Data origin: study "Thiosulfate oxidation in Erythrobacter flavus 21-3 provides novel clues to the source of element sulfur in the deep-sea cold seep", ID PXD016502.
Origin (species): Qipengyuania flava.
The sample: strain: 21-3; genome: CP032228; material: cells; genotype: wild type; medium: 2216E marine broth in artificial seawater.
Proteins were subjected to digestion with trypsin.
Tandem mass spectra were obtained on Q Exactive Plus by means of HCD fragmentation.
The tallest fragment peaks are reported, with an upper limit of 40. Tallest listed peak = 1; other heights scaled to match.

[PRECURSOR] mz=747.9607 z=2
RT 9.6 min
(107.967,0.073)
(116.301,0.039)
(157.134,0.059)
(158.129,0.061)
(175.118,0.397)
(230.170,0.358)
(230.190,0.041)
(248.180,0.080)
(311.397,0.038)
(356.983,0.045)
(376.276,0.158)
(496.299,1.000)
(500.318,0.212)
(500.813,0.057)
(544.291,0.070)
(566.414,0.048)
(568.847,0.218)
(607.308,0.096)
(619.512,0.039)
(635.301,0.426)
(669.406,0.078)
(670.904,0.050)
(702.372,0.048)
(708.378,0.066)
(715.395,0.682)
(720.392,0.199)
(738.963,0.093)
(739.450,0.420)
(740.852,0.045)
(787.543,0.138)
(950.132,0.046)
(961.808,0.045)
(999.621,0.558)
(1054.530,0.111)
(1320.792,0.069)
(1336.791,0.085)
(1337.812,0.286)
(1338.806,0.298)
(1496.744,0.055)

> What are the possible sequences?
1) (tmt)-TK(tmt)VPDHIAR - 90%

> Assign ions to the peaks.
mz,ion
175.118,y1+
230.170,tag ion
496.299,y4+
500.318,b5++
568.847,b6++
708.378,y6+
738.963,parent-H2O++
739.450,parent-NH3++
787.543,b3+
999.621,b5+
1320.792,b8+

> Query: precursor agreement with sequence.
Computed m/z 747.9615, giving -1.0 ppm error.

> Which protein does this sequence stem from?
3-demethoxyubiquinol 3-hydroxylase (coq7, A0A3T1CEV9), residues 2 to 10.

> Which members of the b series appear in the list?
b3, b5, b6 and b8.

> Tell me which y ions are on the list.
y1, y4 and y6.